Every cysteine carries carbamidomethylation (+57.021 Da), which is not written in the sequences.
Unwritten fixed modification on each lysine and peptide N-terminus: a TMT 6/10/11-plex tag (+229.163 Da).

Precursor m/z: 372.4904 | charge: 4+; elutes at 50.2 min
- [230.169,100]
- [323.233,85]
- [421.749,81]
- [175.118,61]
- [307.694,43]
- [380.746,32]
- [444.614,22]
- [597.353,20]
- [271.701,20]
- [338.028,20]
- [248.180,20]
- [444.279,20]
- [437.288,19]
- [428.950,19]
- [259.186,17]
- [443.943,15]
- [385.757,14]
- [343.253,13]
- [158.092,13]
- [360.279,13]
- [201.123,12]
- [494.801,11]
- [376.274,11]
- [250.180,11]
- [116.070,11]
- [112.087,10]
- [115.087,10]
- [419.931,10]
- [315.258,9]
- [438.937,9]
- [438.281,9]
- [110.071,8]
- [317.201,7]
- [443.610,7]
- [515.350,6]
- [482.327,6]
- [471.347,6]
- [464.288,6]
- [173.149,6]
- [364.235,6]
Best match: IRDIDLKR (0.99)
Modified residues: only the fixed ones; Elemental formula: C60[13C]8H121N17[15N]2O17; Calculated mass: 1485.9397 Da; Error: -4.8 ppm; Bonds covered: 6 of 7; Protein match: Serine/arginine-rich splicing factor 5 (Srsf5, O35326); Measured neutral mass: 1485.932 Da
Fragment annotation: [(175.12, "y1"), (323.23, "y3²⁺"), (380.75, "y4²⁺"), (437.29, "y5²⁺"), (494.80, "y6²⁺"), (343.25, "b1"), (250.18, "b2²⁺"), (307.69, "b3²⁺"), (364.24, "b4²⁺"), (421.75, "b5²⁺"), (438.28, "b7³⁺"), (158.09, "y1-NH3"), (515.35, "y2-NH3"), (482.33, "b2-NH3"), (597.35, "b3-NH3"), (315.26, "a1"), (471.35, "LK internal"), (112.09, "Imm-R-NH3"), (230.17, "whole tag")]

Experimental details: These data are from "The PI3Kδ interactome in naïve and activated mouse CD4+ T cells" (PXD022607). The sample material stems from Mus musculus. Recorded for this sample: material: CD4+ T cell blasts; extract: streptavidin affinity purification; mixed: p110δ-AviTag vs control pull-down, unstimulated vs TCR-stimulated. Peptides were generated by digestion with trypsin. Acquired on Q Exactive Plus with HCD.